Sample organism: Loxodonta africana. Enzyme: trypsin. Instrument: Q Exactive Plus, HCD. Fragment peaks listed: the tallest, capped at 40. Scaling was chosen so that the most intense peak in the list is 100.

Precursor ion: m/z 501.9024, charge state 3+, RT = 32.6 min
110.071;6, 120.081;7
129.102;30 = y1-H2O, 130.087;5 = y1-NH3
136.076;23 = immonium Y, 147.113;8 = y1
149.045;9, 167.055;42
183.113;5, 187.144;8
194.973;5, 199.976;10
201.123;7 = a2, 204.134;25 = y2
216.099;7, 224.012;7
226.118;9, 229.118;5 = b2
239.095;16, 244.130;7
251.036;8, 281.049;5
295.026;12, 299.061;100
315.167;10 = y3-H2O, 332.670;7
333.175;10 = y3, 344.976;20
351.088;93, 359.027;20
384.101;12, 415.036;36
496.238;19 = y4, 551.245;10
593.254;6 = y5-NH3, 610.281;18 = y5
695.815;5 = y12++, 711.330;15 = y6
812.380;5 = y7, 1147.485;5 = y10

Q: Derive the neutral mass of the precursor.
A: (m/z − 1.00728) × 3 = 1502.685 Da.

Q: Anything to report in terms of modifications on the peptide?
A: Yes. To be listed: deamidation on N4.

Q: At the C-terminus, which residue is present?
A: Lysine (K)

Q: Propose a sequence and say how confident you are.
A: IDKN(deam)GYTTNYEGK (0.95)

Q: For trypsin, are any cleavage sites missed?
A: 1 missed, following K3.